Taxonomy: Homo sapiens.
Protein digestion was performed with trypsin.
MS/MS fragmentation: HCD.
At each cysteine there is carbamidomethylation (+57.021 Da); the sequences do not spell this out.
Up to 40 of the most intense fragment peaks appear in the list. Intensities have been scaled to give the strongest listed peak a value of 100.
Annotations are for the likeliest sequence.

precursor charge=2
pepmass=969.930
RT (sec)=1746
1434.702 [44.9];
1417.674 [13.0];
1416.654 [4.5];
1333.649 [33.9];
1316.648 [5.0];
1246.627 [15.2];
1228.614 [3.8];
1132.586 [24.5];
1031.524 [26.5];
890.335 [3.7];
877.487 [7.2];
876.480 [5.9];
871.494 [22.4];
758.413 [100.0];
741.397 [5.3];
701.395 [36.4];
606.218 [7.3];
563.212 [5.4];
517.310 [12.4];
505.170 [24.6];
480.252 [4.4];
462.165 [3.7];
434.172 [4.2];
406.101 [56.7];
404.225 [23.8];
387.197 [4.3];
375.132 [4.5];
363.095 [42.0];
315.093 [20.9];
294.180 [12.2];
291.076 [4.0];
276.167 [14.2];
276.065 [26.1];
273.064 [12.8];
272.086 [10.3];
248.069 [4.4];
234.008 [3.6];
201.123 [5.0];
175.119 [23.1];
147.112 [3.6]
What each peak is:
y1 175.12
VT internal 201.12
CD-CO internal 248.07
b2-H2O 273.06
CD internal 276.07
y2 276.17
b2 291.08
CDV internal 375.13
y3-NH3 387.20
y3 404.23
b3 406.10
b4 505.17
y4 517.31
b5 606.22
y6 701.40
y7-NH3 741.40
y7 758.41
y8 871.49
b8-H2O 890.34
y9 1031.52
y10 1132.59
y11-H2O 1228.61
y11 1246.63
y12 1333.65
y13-NH3 1417.67
y13 1434.70
Plausible peptides:
1) [Carbamyl]-SCDVTSNTCLGPSIQTR (90%)
Modifications: carbamylation on the N-terminus
Elemental formula: C75H127N25O31S2
Calculated mass: 1937.8571 Da
Cleavages seen: 14 of 16
Observed mass: 1937.845 Da
Order taken from the database: S1-C2, P12-S13